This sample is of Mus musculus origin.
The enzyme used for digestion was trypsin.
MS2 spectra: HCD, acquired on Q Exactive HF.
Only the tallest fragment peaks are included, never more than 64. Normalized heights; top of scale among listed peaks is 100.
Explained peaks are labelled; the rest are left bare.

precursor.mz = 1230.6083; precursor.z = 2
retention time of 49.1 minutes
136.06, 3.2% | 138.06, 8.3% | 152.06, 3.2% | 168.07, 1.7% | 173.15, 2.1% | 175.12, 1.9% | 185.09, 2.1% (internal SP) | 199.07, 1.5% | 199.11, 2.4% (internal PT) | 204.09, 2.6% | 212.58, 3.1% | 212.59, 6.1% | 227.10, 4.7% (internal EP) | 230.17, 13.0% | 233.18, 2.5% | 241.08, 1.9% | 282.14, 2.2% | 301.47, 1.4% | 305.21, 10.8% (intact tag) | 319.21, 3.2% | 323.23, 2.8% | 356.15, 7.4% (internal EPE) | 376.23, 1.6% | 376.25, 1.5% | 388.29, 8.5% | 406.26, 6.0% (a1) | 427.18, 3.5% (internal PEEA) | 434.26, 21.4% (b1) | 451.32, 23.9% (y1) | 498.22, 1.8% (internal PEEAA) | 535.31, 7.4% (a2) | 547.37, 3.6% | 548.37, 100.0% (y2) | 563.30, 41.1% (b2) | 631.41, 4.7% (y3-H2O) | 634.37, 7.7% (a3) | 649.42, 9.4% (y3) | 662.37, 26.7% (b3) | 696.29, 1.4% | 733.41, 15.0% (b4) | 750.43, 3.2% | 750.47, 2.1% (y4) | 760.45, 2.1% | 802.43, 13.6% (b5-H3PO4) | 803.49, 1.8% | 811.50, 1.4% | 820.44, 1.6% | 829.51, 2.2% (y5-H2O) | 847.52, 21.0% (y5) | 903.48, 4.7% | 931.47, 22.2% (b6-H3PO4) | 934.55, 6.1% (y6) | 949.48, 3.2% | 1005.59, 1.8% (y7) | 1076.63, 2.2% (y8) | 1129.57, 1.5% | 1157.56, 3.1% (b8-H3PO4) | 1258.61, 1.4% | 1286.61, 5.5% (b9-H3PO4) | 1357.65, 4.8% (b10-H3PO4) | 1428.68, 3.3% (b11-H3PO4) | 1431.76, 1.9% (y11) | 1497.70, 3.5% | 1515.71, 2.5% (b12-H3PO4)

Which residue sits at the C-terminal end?
K (lysine).

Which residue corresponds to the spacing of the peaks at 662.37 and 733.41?
A gap of 71.04 fits alanine (A), residue mass 71.04.

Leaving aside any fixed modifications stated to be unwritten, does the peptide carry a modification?
Yes - a TMTpro tag on the N-terminus, phosphorylation on S5 and a TMTpro tag on K17.

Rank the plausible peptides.
[TMTpro]-EEVAS[Phospho]EPEEAASPTTPK[TMTpro] 99%

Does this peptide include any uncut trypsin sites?
Zero.